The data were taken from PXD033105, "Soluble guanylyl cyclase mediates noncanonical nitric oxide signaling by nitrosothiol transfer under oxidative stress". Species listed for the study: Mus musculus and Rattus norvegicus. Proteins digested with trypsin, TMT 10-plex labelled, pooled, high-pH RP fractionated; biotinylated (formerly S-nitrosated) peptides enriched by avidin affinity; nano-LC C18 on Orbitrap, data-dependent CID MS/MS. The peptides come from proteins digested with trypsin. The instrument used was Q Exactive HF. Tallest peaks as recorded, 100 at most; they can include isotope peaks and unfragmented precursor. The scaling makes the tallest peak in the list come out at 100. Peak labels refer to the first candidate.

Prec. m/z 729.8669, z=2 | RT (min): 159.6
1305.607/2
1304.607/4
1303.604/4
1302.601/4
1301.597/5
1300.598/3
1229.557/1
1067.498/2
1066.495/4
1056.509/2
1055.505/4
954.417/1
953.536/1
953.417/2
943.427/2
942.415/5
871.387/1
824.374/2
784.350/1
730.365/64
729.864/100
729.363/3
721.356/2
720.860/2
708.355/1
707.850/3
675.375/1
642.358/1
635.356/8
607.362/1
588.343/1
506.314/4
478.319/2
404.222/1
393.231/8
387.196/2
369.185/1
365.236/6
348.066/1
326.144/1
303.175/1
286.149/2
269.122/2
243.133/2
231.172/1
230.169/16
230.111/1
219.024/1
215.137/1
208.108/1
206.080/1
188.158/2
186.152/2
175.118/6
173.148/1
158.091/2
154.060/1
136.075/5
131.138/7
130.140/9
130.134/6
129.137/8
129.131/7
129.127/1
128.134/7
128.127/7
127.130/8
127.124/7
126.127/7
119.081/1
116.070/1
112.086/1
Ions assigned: 112.086 (immonium R-NH3), 126.127 (tag reporter), 127.124 (tag reporter), 127.130 (tag reporter), 128.127 (tag reporter), 128.134 (tag reporter), 129.127 (tag reporter), 129.131 (tag reporter), 129.137 (tag reporter), 130.134 (tag reporter), 130.140 (tag reporter), 131.138 (tag reporter), 136.075 (immonium Y), 158.091 (y1-NH3), 175.118 (y1), 215.137 (internal-LT), 230.111 (internal-TQ), 230.169 (intact tag), 231.172 (intact tag isotope), 243.133 (internal-LE), 286.149 (y2-NH3), 303.175 (y2), 365.236 (a1), 387.196 (y3-NH3), 393.231 (b1), 404.222 (y3), 478.319 (a2), 506.314 (b2), 588.343 (y5), 607.362 (a3), 635.356 (b3), 675.375 (y6), 720.860 (prec-H2O++), 721.356 (prec-NH3++), 729.864 (prec++), 730.365 (prec++ isotope), 784.350 (b4), 824.374 (y7), 871.387 (b5), 942.415 (b6), 943.427 (b6 isotope), 953.417 (y8), 954.417 (y8 isotope), 1055.505 (b7), 1056.509 (b7 isotope), 1066.495 (y9), 1067.498 (y9 isotope)
Putative IDs: {"(tmt)-YLEC(mmts)SALTQR": "confident"}
Modified residues: a TMT 6/10/11-plex tag on the N-terminus and methylthio (MMTS) blocking on C4
Formula: C59[13C]4H104N15[15N]O19S2
Monoisotopic mass: 1457.7210 Da
Share of listed intensity explained: 88%
Bond coverage: 9 of 9
Neutral mass: 1457.719 Da
Stretches of unproven order: none